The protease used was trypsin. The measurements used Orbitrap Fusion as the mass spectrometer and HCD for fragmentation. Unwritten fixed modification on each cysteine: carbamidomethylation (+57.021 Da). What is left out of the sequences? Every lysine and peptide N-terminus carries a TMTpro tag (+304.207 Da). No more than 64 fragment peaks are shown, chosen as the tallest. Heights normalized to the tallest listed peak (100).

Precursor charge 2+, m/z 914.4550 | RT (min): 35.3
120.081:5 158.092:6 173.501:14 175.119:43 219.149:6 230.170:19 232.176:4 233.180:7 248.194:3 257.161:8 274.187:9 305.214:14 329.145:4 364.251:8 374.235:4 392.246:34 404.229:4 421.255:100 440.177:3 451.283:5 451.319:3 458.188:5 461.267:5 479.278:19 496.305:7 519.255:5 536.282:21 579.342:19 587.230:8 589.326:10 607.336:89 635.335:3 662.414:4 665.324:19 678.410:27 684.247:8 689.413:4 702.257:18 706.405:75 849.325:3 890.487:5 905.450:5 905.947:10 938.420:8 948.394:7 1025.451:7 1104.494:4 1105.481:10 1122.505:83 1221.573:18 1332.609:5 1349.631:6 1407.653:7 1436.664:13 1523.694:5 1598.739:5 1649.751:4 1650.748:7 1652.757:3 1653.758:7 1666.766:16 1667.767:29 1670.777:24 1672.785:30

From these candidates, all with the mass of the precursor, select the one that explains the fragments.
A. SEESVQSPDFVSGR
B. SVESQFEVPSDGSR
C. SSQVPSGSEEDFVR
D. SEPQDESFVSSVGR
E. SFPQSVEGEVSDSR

It is C, SSQVPSGSEEDFVR.

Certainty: near certain, 99%
Labelled peaks: [(175.119, "y1"), (274.187, "y2"), (421.255, "y3"), (536.282, "y4"), (665.324, "y5"), (938.420, "y8"), (1025.451, "y9"), (1122.505, "y10"), (1221.573, "y11"), (1349.631, "y12"), (1436.664, "y13"), (392.246, "b1"), (479.278, "b2"), (607.336, "b3"), (706.405, "b4"), (890.487, "b6"), (1407.653, "b11"), (158.092, "y1-NH3"), (257.161, "y2-NH3"), (404.229, "y3-NH3"), (519.255, "y4-NH3"), (1104.494, "y10-H2O"), (1105.481, "y10-NH3"), (1332.609, "y12-NH3"), (461.267, "b2-H2O"), (589.326, "b3-H2O"), (364.251, "a1"), (451.283, "a2"), (579.342, "a3"), (678.410, "a4"), (905.450, "parent-H2O++"), (905.947, "parent-NH3++"), (329.145, "int. PSGS"), (458.188, "int. PSGSE"), (587.230, "int. PSGSEE"), (120.081, "Imm-F"), (305.214, "whole tag")]